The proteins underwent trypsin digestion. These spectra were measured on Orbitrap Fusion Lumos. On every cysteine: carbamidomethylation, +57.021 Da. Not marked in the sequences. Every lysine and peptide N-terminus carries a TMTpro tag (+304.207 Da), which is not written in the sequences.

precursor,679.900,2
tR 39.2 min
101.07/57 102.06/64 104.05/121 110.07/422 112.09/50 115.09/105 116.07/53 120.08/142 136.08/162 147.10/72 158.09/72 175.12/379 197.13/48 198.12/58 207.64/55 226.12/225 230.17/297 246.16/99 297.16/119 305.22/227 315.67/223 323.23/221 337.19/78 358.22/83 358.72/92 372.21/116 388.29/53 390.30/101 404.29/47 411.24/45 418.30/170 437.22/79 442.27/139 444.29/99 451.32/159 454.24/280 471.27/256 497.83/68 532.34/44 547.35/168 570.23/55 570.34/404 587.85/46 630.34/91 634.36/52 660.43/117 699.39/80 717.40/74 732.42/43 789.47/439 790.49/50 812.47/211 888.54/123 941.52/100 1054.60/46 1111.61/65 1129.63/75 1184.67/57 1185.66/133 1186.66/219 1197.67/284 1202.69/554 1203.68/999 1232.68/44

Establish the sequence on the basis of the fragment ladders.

The precursor at m/z 679.900, charge 2+, has a neutral mass of 1357.785 Da.

y series, read from the C-terminus, beginning at water plus a proton (19.018):
y1 175.12: +156.10 = R
y2 246.16: +71.04 = A
y4 471.27: +225.11 = possibly P + Q (order not shown)
y5 570.34: +99.07 = V
y6 699.39: +129.05 = E
y7 812.47: +113.08 = L/I
y8 941.52: +129.05 = E
Whole peptide (MH+) minus the last y ion: 417.27 = L/I with the terminal +304.21

Stepping through the b ions from the N-terminus, beginning from a proton (1.007):
b1 418.30: +417.29 = L/I with the terminal +304.21
b2 547.35: +129.05 = E
b3 660.43: +113.08 = L/I
b4 789.47: +129.04 = E
b5 888.54: +99.07 = V
b? 1184.67: +296.13 = a gap, not read here
MH+ less water exceeds the last b ion by 156.11, corresponding to R

So far the sequence reads LELEV<225.11>AR, with masses in place of the unread parts. Any L could be I.

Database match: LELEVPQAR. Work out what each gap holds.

- PQ: calculated 225.111, observed 225.11
The peptide's calculated mass is 1357.789 Da.

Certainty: highly likely
Annotated peaks:
175.12 → y1
246.16 → y2
471.27 → y4
570.34 → y5
699.39 → y6
812.47 → y7
941.52 → y8
418.30 → b1
547.35 → b2
660.43 → b3
789.47 → b4
888.54 → b5
1184.67 → b8
158.09 → y1-NH3
454.24 → y4-NH3
390.30 → a1
297.16 → int(PQA)
101.07 → immonium Q
102.06 → immonium E
112.09 → immonium R-NH3
305.22 → tag ion